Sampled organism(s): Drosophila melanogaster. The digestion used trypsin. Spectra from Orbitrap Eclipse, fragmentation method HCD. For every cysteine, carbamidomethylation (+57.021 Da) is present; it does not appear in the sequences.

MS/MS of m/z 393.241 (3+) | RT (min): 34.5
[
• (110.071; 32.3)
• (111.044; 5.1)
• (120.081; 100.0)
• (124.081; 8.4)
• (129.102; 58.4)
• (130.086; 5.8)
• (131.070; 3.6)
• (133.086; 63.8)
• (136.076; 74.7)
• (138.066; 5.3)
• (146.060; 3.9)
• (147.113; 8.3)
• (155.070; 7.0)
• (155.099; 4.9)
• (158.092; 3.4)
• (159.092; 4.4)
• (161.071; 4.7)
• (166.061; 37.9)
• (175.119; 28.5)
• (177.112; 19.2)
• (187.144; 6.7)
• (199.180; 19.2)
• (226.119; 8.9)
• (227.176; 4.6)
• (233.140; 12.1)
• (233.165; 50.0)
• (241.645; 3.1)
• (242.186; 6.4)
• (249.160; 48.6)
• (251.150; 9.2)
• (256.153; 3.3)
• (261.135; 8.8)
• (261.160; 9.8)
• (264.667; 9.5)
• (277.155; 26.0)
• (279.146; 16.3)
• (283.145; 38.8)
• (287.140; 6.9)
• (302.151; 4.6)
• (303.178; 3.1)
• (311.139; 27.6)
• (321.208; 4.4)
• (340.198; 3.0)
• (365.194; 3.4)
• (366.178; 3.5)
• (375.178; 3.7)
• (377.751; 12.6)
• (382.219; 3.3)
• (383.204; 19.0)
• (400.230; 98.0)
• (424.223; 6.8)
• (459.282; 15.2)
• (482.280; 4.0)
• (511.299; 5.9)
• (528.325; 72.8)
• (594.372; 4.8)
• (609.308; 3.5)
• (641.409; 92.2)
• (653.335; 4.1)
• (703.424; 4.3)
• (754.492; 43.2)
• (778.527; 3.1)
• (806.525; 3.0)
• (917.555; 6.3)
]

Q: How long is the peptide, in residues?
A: Residue count: 9.

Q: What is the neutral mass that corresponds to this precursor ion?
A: Mass (neutral) 1176.701 Da, computed as (m/z − 1.00728) × 3.

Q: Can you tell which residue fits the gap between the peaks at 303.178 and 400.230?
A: For a gap of 97.052, the match is proline (P), with residue mass 97.053.

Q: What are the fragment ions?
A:
y1 +R 175.119
y2 +Q 303.178
y3 +P 400.230
y4 +K 528.325
y4^2 264.667
y5 +I 641.409
y5^2 321.208
y6 +L 754.492
y6^2 377.751
y7 +Y 917.555
y7^2 459.282
b2 +LF 261.160
b3 +Y 424.223
y1-NH3 158.092
y3-H2O 382.219
y3-NH3 383.204
y4-NH3 511.299
y4-NH3^2 256.153
a2 233.165
int LI-CO 199.180
int PQ 226.119
int LI 227.176
int IK 242.186
int YL-CO 249.160
int YL 277.155
int FY-CO 283.145
int FY 311.139
immonium F 120.081
immonium Y 136.076

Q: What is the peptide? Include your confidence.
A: LFYLIKPQR
How sure: firm, 99%
Other possibilities: nothing close

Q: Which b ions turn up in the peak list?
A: b2 and b3.

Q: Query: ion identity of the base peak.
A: The m/z 120.081 peak is immonium F, meaning the immonium ion of phenylalanine.